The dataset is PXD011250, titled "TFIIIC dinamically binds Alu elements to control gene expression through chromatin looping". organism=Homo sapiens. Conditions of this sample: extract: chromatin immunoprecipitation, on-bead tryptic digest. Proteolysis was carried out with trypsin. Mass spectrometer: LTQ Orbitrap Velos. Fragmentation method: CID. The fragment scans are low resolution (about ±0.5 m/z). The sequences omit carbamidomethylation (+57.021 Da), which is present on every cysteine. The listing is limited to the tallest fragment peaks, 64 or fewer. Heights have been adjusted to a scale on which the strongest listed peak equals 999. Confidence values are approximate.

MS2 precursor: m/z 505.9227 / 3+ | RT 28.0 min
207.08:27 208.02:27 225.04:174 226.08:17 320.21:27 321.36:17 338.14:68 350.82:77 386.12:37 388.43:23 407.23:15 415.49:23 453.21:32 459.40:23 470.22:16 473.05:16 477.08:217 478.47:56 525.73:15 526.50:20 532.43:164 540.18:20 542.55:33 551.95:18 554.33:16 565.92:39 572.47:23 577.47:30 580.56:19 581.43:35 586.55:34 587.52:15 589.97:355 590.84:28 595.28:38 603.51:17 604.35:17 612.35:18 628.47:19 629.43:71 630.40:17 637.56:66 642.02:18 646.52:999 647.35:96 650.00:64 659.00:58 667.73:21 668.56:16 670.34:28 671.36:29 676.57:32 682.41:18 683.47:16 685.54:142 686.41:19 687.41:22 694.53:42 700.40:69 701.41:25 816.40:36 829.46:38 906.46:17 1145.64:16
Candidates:
1. SHLDSFEASRPAAK, probability 0.99
Chemical formula: C65H102N20O22
Matched intensity: 71%
Bonds covered: 11 of 13
Species: Homo sapiens
Neutral mass: 1514.746 Da
Stretches of unproven order: S9-R10, P11-A12
Fragment ions:
646.52,y12++
589.97,y11++
477.08,y13+++
225.04,b2
532.43,y10++
685.54,b13++
350.82,y7++
629.43,y6
700.40,y7
338.14,b3
650.00,b12++
565.92,b10++
829.46,y8
386.12,y4
816.40,b7
453.21,b4
320.21,b3-H2O
207.08,b2-H2O
701.41,y7 isotope
687.41,b6
540.18,b5
630.40,y6 isotope